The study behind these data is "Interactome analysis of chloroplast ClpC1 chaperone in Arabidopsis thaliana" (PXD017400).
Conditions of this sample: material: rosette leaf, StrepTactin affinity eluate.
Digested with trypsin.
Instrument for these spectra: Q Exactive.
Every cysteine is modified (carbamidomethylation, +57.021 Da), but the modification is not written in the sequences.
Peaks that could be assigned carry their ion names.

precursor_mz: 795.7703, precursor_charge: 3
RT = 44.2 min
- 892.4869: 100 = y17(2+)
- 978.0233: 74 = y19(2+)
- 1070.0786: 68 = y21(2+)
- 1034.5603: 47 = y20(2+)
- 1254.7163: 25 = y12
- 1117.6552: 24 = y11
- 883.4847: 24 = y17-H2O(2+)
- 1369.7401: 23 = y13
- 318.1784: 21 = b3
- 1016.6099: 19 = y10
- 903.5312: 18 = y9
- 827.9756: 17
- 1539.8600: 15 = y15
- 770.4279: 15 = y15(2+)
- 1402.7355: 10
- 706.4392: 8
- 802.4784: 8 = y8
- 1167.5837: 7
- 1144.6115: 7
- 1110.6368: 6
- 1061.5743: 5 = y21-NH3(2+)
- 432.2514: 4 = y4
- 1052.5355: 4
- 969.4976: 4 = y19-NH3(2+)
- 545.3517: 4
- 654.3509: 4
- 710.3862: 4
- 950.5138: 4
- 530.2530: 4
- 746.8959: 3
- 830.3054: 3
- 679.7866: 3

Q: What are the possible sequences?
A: VFAIGNPFGLDHTLTTGVISGLR
Posterior probability: 99%
Runners-up: n/a

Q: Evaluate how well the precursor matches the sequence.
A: Theoretical m/z = 795.7690, thus error = +1.6 ppm.